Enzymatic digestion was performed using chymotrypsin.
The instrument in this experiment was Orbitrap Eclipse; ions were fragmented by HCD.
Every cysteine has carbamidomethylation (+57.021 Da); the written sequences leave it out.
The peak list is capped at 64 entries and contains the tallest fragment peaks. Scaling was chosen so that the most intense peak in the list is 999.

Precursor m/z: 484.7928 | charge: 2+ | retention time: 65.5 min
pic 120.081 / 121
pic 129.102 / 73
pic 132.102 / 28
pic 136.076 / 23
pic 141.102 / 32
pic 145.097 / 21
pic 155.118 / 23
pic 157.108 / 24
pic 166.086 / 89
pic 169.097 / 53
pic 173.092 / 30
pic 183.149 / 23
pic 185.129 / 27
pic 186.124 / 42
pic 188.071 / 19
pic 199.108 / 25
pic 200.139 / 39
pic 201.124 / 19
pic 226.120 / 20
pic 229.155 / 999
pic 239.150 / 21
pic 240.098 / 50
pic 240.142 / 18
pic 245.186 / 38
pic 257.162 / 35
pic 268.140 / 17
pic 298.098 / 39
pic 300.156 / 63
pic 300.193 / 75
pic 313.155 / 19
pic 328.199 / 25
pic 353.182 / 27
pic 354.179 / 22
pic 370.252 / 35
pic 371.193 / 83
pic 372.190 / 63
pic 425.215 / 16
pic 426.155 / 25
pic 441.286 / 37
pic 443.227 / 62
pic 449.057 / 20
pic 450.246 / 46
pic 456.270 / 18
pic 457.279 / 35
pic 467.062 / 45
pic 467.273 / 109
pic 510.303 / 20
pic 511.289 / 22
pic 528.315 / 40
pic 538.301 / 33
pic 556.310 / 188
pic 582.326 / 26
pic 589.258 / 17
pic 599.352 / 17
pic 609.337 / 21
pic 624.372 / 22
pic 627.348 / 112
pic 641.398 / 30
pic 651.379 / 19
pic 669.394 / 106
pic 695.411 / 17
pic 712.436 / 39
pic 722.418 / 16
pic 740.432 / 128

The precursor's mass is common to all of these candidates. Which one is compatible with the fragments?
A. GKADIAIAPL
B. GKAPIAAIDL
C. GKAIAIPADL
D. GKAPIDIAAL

Best fit: A
Match counts for b and y ions: 9 for A, 4 for B, 7 for C and 6 for D.

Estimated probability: 95%
Peak identities: 132.102 is y1, 229.155 is y2, 300.193 is y3, 186.124 is b2, 257.162 is b3, 372.190 is b4, 556.310 is b6, 669.394 is b7, 740.432 is b8, 169.097 is b2-NH3, 239.150 is b3-H2O, 354.179 is b4-H2O, 538.301 is b6-H2O, 651.379 is b7-H2O, 722.418 is b8-H2O, 528.315 is a6, 641.398 is a7, 712.436 is a8, 185.129 is internal IA, 200.139 is internal KA, 300.156 is internal ADI, 371.193 is internal ADIA